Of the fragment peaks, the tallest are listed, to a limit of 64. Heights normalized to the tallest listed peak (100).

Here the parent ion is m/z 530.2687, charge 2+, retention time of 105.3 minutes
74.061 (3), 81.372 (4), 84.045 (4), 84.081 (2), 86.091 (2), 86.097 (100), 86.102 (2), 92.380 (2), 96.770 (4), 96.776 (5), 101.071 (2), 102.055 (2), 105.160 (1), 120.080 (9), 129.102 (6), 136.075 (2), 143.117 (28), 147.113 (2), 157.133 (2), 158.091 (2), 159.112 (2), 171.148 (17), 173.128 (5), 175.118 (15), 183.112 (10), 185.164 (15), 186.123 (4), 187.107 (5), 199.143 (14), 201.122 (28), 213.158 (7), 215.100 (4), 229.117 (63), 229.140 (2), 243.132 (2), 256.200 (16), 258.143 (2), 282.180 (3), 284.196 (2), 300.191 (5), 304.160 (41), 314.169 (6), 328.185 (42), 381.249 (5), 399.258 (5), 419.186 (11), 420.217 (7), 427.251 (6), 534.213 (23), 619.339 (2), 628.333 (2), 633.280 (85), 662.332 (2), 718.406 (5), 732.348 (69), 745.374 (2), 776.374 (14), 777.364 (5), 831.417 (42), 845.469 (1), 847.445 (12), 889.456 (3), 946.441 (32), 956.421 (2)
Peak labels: 86.10 immonium L/I, 633.28 y5, 732.35 y6, 229.12 b2, 831.42 y7, 328.19 b3, 304.16 y2, 946.44 y8, 201.12 a2, 534.21 y4, 171.15 VV-28 internal, 175.12 y1, 199.14 VV internal, 419.19 y3, 427.25 b4, 314.17 DVV internal, 300.19 a3, 399.26 a4, 187.11 DV-28 internal, 84.05 immonium E-18, 215.10 DV internal, 102.06 immonium E, 158.09 y1-17
Potential peptides:
  IDVVVDDER 99%
Modifications: none; Formula: C44H74N12O18; Precursor mass error: -1.5 ppm; Backbone bonds with an ion: 8 of 8; Observed mass: 1058.523 Da

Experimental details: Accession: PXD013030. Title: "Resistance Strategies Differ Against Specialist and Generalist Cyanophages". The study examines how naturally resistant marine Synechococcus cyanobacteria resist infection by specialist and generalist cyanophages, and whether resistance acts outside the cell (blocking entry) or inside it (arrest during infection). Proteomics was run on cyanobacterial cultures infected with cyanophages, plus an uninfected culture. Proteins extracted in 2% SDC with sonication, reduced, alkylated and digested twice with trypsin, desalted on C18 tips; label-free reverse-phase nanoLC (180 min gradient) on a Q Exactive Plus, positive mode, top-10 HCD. Cleaved with trypsin. Fragmentation type: HCD.